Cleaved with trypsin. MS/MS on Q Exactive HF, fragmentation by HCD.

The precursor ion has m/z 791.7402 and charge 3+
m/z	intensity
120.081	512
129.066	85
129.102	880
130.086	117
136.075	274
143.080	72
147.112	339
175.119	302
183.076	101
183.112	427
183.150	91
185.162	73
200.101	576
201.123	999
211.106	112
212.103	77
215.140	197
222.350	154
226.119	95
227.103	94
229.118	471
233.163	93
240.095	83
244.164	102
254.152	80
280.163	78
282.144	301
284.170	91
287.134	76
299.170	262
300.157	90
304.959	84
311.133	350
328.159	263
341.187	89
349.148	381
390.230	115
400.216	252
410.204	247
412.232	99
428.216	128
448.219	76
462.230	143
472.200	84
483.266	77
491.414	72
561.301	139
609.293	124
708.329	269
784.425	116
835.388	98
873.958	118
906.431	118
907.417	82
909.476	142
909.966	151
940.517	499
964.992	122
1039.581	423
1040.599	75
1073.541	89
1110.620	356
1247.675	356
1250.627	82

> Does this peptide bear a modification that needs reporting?
No, there is none to report.

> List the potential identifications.
1) EVAQQAVDADVHAVGVSTLAAGHK: 99%

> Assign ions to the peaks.
- 129.066: internal AG
- 129.102: y1-H2O
- 130.086: y1-NH3
- 143.080: internal AA
- 147.112: y1
- 200.101: internal AQ
- 201.123: a2
- 211.106: b2-H2O
- 215.140: internal TL
- 229.118: b2
- 282.144: b3-H2O
- 284.170: y2
- 299.170: internal VAQ
- 300.157: b3
- 328.159: internal AQQ
- 341.187: y3
- 400.216: a4
- 410.204: b4-H2O
- 412.232: y4
- 428.216: b4
- 483.266: y5
- 609.293: b6-H2O
- 784.425: y8
- 873.958: y18^2
- 909.476: y19^2
- 940.517: y10
- 964.992: y20-NH3^2
- 1039.581: y11
- 1110.620: y12
- 1247.675: y13

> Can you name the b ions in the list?
b2, b3 and b4.

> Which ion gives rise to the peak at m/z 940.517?
The peak at m/z 940.517 belongs to y10, i.e. the last 10 residues (GVSTLAAGHK), charge 1+.

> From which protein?
Methylmalonyl-CoA mutase, mitochondrial (Mmut, P16332), residues 654 to 677.